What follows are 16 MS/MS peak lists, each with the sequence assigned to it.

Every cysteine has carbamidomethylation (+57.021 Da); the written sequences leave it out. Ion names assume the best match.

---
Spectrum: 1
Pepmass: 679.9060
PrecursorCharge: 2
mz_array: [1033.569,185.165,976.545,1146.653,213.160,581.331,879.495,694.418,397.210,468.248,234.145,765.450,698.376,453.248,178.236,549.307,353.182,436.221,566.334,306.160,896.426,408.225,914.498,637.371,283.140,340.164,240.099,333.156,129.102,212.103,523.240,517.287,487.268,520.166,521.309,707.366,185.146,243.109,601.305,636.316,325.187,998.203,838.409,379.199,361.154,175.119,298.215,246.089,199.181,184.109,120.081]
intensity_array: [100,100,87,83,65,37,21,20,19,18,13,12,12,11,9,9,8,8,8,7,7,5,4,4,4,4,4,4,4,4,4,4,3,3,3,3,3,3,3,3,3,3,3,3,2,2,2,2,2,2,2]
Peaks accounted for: {"129.10": "y1-H2O", "184.11": "PN-CO internal", "185.17": "a2", "212.10": "PN internal", "213.16": "b2", "234.15": "y2", "283.14": "PNA internal", "298.22": "AIL internal", "340.16": "GPNA internal", "379.20": "y3-H2O", "397.21": "y3", "468.25": "y4", "517.29": "y10++", "581.33": "y5", "694.42": "y6", "765.45": "y7", "879.50": "y8", "976.55": "y9", "1033.57": "y10", "1146.65": "y11"}
Interpretation: VILGPNAILAYSK, probability 99%
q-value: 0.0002 | From protein: L-2-hydroxyglutarate dehydrogenase, mitochondrial (LOC113497247, A0A7E5VW01) | Location: 307-319

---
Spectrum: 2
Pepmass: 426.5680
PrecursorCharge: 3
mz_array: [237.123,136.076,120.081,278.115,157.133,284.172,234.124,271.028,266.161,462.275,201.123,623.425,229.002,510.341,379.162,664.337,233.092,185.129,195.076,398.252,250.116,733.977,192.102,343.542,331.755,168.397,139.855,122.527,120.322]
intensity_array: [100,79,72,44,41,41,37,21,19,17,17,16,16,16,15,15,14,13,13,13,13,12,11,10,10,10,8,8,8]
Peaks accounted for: {"120.08": "imm F", "136.08": "imm Y", "237.12": "a2", "266.16": "y2-H2O", "278.12": "YN internal", "284.17": "y2", "379.16": "b3", "510.34": "y4", "623.43": "y5"}
Interpretation: TYNFELLLHK, probability 90%
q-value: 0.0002

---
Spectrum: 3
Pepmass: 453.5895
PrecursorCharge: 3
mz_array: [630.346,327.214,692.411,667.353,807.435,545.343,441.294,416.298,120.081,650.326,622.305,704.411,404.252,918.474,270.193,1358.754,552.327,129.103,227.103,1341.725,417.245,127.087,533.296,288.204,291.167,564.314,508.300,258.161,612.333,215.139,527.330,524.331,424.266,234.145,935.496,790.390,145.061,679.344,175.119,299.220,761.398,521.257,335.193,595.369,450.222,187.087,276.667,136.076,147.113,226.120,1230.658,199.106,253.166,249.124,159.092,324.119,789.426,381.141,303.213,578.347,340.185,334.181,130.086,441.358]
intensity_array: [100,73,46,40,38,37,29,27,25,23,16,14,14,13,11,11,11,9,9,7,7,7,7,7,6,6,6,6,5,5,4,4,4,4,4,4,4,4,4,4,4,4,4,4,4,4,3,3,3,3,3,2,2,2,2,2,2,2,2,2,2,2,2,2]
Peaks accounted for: {"120.08": "imm F", "127.09": "b2-NH3++", "129.10": "y1-H2O", "130.09": "y1-NH3", "147.11": "y1", "226.12": "PQ internal", "253.17": "b2-NH3", "270.19": "b2", "276.67": "b5++", "299.22": "a3", "303.21": "y2", "327.21": "b3", "334.18": "b6++", "416.30": "y3", "424.27": "b4", "524.33": "a5", "527.33": "y4-H2O", "545.34": "y4", "552.33": "b5", "650.33": "b6-NH3", "667.35": "b6", "692.41": "y5", "789.43": "y6-H2O", "807.44": "y6", "918.47": "y7-NH3", "935.50": "y7", "1358.75": "precursor"}
Interpretation: RLGPQDFELRK, probability 99%
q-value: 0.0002

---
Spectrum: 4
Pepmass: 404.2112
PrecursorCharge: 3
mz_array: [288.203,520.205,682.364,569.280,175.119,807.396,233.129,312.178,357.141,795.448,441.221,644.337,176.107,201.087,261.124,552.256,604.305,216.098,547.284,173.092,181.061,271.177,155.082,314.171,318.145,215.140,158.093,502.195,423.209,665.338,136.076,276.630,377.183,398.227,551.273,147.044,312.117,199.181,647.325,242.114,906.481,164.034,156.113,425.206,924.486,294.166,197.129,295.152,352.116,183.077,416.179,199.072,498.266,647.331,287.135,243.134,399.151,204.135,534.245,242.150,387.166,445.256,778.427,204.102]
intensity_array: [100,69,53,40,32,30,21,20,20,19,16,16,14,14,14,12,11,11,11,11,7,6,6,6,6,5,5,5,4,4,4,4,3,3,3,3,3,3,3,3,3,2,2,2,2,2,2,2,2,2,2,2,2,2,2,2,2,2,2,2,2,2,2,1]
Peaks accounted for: {"158.09": "y1-NH3", "175.12": "y1", "199.07": "b2-NH3", "216.10": "b2", "276.63": "y4-NH3++", "287.14": "b3", "294.17": "y2-H2O", "295.15": "y2-NH3", "312.18": "y2", "314.17": "AEI internal", "398.23": "y6++", "399.15": "b4-NH3", "416.18": "b4", "423.21": "y3-H2O", "441.22": "y3", "498.27": "y8++", "551.27": "y4-H2O", "552.26": "y4-NH3", "569.28": "y4", "665.34": "y5-NH3", "682.36": "y5", "778.43": "y6-NH3", "795.45": "y6", "906.48": "y7-H2O", "924.49": "y7"}
Interpretation: SQAEILQEHR, probability 99%
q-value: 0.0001 | From protein: Spectrin beta chain, non-erythrocytic 1 isoform X1 (LOC113507246, A0A7E5WZP3) | Location: 3892-3901

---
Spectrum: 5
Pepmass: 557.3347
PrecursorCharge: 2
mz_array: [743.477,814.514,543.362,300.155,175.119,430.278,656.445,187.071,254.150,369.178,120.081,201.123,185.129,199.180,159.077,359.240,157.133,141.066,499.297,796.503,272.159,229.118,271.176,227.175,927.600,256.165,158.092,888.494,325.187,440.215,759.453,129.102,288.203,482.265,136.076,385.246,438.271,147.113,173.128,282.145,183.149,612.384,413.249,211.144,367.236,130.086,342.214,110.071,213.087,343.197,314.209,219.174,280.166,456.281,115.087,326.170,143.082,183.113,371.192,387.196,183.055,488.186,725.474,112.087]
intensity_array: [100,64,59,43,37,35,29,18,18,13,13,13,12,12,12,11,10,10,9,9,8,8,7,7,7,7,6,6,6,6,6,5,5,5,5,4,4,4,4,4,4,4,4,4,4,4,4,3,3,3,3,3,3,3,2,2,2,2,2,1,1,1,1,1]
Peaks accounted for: {"112.09": "imm R-NH3", "115.09": "AA-CO internal", "143.08": "AA internal", "157.13": "LA-CO internal", "158.09": "y1-NH3", "159.08": "a2", "173.13": "SI-CO internal", "175.12": "y1", "183.11": "SI-H2O internal", "185.13": "LA internal", "187.07": "b2", "199.18": "IL-CO internal", "201.12": "SI internal", "227.18": "IL internal", "229.12": "DL internal", "256.17": "LAA internal", "271.18": "y2-NH3", "272.16": "a3", "282.15": "b3-H2O", "288.20": "y2", "300.16": "b3", "314.21": "SIL internal", "342.21": "y3-NH3", "343.20": "a4", "359.24": "y3", "371.19": "b4", "385.25": "LASI internal", "413.25": "y4-NH3", "430.28": "y4", "440.22": "b5-H2O", "543.36": "y5", "656.45": "y6", "725.47": "y7-H2O", "743.48": "y7", "796.50": "y8-H2O", "814.51": "y8", "927.60": "y9"}
Interpretation: ADLASILAALR, probability 99%
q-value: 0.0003

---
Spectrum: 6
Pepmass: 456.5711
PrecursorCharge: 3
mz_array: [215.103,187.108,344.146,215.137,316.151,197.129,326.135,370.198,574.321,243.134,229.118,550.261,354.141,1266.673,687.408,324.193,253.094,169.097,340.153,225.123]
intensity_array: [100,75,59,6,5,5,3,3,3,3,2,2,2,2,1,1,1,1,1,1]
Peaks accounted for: {"253.09": "b2", "354.14": "b3", "550.26": "b5", "574.32": "y5", "687.41": "y6"}
Interpretation: DHTPVMLNEALK, probability 90%
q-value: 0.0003 | From protein: Probable methyltransferase-like protein 15 homolog (LOC113492471, A0A7E5VBQ0) | Location: 118-129

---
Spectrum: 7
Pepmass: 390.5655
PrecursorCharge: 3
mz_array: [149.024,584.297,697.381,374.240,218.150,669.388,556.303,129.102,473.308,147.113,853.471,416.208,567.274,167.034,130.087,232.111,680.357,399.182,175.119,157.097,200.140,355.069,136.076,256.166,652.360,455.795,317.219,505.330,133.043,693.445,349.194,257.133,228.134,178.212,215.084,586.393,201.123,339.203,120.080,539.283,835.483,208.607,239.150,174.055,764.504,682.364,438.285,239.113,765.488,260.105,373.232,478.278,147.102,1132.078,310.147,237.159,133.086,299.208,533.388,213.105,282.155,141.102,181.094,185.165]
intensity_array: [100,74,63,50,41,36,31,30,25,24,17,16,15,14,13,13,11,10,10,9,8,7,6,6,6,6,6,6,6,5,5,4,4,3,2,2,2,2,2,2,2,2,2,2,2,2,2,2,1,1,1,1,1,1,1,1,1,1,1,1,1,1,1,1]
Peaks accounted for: {"129.10": "y1-H2O", "130.09": "y1-NH3", "133.04": "a1", "147.11": "y1", "157.10": "VG internal", "200.14": "y2-H2O", "201.12": "y2-NH3", "208.61": "b3++", "218.15": "y2", "228.13": "GVA internal", "232.11": "a2", "237.16": "y5++", "256.17": "VGV internal", "257.13": "b4++", "260.11": "b2", "299.21": "y3-H2O", "317.22": "y3", "349.19": "b6++", "374.24": "y4", "399.18": "b3-NH3", "416.21": "b3", "438.29": "RPAL internal", "455.80": "y9++", "473.31": "y5", "505.33": "y10++", "556.30": "a5", "567.27": "b5-NH3", "584.30": "b5", "586.39": "y6", "669.39": "a6", "680.36": "b6-NH3", "697.38": "b6", "853.47": "b8"}
Interpretation: CVRPALVGVAK, probability 99%
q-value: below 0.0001

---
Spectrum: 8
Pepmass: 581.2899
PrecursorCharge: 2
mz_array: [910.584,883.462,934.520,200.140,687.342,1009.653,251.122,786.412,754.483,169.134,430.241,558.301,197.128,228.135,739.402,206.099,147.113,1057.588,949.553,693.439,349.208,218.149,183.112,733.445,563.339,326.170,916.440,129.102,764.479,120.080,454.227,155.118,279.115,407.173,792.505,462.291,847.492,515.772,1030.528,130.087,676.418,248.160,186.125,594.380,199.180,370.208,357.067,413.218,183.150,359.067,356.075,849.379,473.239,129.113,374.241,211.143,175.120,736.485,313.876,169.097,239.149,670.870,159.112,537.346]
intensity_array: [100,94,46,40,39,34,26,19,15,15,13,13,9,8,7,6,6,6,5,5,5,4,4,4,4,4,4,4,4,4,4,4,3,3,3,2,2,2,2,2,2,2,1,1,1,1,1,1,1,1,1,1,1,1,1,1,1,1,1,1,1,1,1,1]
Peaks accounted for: {"120.08": "imm F", "129.11": "imm R", "175.12": "y1", "251.12": "a2", "279.12": "b2", "326.17": "PVE internal", "413.22": "y4-NH3", "430.24": "y4", "454.23": "PVEQ internal", "473.24": "FPVE internal", "515.77": "y9++", "558.30": "y5", "687.34": "y6", "786.41": "y7", "883.46": "y8", "916.44": "b8", "1030.53": "y9"}
Interpretation: MFPVEQPSAR, probability 99%
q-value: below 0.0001 | From protein: Alpha-mannosidase (LOC113499077, A0A7E5W3N8) | Location: 754-763

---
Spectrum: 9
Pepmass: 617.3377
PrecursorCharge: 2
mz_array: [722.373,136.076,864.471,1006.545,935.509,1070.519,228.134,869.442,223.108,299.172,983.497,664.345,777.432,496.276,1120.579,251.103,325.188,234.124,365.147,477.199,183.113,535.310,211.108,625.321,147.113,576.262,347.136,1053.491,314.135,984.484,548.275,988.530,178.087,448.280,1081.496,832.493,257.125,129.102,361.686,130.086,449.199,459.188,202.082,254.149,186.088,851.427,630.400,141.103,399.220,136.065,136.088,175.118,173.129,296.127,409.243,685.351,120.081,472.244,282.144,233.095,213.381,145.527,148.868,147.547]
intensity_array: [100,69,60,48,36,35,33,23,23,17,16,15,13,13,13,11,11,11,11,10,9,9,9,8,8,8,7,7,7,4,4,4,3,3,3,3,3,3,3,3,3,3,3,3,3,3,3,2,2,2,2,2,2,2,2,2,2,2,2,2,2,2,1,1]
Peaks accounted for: {"129.10": "y1-H2O", "130.09": "y1-NH3", "147.11": "y1", "186.09": "NA internal", "211.11": "b2-NH3", "228.13": "b2", "257.13": "NAA internal", "282.14": "b3-NH3", "299.17": "b3", "448.28": "y4", "535.31": "y5", "664.35": "y6", "777.43": "y7", "864.47": "y8", "935.51": "y9", "988.53": "y10-H2O", "1006.55": "y10", "1120.58": "y11"}
Interpretation: LNAASLESSTLK, probability 99%
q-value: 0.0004 | From protein: CAP-Gly domain-containing linker protein 1-like isoform X1 (LOC113491690, A0A7E5V8H7) | Location: 1279-1290

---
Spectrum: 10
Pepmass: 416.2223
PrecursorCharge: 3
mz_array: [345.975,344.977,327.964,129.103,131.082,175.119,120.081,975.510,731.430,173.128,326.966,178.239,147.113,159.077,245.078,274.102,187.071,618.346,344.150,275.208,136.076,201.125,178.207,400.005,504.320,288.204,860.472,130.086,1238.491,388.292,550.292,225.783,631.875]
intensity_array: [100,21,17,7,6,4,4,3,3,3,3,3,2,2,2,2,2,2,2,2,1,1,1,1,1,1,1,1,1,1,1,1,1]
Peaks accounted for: {"129.10": "y1-H2O", "130.09": "y1-NH3", "147.11": "y1", "173.13": "a2", "201.13": "b2", "275.21": "y2", "388.29": "y3", "618.35": "y5", "731.43": "y6", "860.47": "y7"}
Interpretation: LSADEIDDLKK, probability 90%
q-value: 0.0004 | From protein: Thyroid receptor-interacting protein 11-like isoform X1 (LOC113505488, A0A7E5WV30) | Location: 563-573

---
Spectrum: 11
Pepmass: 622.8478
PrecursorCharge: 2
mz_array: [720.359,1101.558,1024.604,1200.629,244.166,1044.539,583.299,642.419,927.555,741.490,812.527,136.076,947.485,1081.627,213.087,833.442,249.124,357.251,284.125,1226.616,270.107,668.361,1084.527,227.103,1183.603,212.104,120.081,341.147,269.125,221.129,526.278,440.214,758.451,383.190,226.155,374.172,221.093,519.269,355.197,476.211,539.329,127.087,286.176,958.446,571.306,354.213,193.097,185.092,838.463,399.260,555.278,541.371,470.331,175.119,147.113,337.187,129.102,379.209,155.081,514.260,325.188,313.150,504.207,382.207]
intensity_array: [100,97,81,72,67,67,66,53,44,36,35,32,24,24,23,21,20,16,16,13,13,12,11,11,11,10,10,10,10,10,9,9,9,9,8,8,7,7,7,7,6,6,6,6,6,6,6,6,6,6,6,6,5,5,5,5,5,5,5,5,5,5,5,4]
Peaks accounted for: {"129.10": "y1-H2O", "136.08": "imm Y", "147.11": "y1", "193.10": "a2", "221.09": "b2", "226.16": "y2-H2O", "244.17": "y2", "270.11": "GPD internal", "284.13": "PDA internal", "286.18": "TAL internal", "341.15": "GPDA internal", "357.25": "y3", "383.19": "PDAV internal", "399.26": "TALL internal", "470.33": "y4", "476.21": "a5", "504.21": "b5", "541.37": "y5", "555.28": "PDAVTA internal", "642.42": "y6", "741.49": "y7", "812.53": "y8", "927.56": "y9", "1024.60": "y10", "1081.63": "y11"}
Interpretation: YGPDAVTALLPK, probability 99%
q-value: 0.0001

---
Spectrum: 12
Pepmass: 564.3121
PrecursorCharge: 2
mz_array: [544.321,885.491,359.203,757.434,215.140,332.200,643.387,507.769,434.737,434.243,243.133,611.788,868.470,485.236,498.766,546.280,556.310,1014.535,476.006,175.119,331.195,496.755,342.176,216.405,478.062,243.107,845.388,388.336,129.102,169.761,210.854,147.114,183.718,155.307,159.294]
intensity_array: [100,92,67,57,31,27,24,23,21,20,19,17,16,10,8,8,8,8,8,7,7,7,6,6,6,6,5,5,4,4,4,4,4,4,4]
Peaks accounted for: {"175.12": "y1", "215.14": "a2", "243.11": "QN internal", "243.13": "b2", "342.18": "y3-NH3", "359.20": "y3", "434.24": "y8-H2O++", "434.74": "y8-NH3++", "485.24": "b4", "498.77": "y9-H2O++", "507.77": "y9++", "544.32": "y5", "643.39": "y6", "757.43": "y7", "868.47": "y8-NH3", "885.49": "y8", "1014.54": "y9"}
Interpretation: LEQNVGKPSR, probability 99%
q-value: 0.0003

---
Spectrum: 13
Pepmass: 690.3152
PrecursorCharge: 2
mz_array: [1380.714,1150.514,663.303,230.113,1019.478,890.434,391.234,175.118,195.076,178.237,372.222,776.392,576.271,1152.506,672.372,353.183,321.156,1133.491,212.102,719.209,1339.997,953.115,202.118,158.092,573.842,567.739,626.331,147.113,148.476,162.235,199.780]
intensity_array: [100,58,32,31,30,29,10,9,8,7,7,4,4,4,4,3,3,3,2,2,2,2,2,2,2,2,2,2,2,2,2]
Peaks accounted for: {"158.09": "y1-NH3", "175.12": "y1", "202.12": "a2", "212.10": "b2-H2O", "230.11": "b2", "576.27": "y5", "663.30": "y6", "776.39": "y7", "890.43": "y8", "1019.48": "y9", "1133.49": "y10-NH3", "1150.51": "y10"}
Interpretation: TQMENLSSENAR, probability 99%
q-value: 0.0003 | From protein: Uncharacterized protein LOC113500711 (LOC113500711, A0A7E5W9S7) | Location: 6-17

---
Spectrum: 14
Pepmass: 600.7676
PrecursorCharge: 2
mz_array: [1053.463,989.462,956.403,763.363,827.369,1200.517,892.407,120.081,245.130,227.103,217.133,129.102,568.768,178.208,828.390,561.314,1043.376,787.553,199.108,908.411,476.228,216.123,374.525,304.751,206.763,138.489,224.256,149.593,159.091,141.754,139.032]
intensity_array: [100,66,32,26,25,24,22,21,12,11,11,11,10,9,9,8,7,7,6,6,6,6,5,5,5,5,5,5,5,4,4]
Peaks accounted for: {"120.08": "imm F", "129.10": "y1-H2O", "199.11": "PE-CO internal", "217.13": "a2", "227.10": "PE internal", "245.13": "b2", "568.77": "precursor-CH4SO++", "763.36": "y7-CH4SO", "827.37": "y7", "892.41": "y8-CH4SO", "956.40": "y8", "989.46": "y9-CH4SO", "1053.46": "y9"}
Interpretation: FPESAM(ox)IM(ox)DK, probability 90%
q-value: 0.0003 | From protein: Uncharacterized protein LOC113494172 (LOC113494172, A0A7E5VJ06) | Location: 236-245

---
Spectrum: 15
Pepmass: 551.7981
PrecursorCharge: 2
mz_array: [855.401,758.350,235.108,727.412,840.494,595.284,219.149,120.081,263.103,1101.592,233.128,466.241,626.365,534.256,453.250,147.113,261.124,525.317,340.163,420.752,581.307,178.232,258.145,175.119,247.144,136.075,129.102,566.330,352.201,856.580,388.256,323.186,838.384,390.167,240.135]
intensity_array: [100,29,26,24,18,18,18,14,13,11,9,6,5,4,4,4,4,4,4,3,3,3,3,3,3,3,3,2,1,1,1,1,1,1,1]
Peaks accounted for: {"120.08": "imm F", "129.10": "y1-H2O", "147.11": "y1", "235.11": "a2", "258.15": "y2-NH3", "263.10": "b2", "340.16": "TTH internal", "352.20": "THL internal", "388.26": "y3", "420.75": "y7++", "453.25": "ITTH internal", "525.32": "y4", "626.37": "y5", "727.41": "y6", "840.49": "y7"}
Interpretation: DFITTHLQK, probability 99%
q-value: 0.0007

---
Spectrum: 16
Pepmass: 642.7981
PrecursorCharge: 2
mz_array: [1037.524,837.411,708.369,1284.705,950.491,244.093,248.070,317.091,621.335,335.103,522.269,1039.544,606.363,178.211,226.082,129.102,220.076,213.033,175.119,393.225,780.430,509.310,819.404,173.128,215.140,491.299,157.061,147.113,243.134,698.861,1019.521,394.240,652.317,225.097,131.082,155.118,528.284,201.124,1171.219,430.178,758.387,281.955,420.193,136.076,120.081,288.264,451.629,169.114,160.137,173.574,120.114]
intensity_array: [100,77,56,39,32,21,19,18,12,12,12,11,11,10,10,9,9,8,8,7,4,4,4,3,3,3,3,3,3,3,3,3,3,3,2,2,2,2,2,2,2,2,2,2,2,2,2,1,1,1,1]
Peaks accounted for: {"120.08": "imm F", "173.13": "SI-CO internal", "175.12": "y1", "201.12": "SI internal", "215.14": "IE-CO internal", "220.08": "a2", "243.13": "IE internal", "248.07": "b2", "317.09": "b3-H2O", "335.10": "b3", "393.23": "y3", "430.18": "b4-H2O", "522.27": "y4", "621.34": "y5", "708.37": "y6", "819.40": "y7-H2O", "837.41": "y7", "950.49": "y8", "1019.52": "y9-H2O", "1037.52": "y9"}
Interpretation: SCSIESVEFAR, probability 99%
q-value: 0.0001 | From protein: Carnitine O-acetyltransferase (LOC113501564, A0A7E5WDR2) | Location: 492-502

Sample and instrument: The study covers Spodoptera frugiperda and Trichoplusia ni. Proteogenomic resource study building genome assemblies and gene predictions for the insect cell lines Sf21 (Spodoptera frugiperda) and High Five (Trichoplusia ni). Deep proteomes of each cell line were acquired to validate predicted genes; there is no experimental treatment. Proteolysis was carried out with trypsin. Where isotope peaks gave a fragment's charge, it was converted to its singly charged m/z.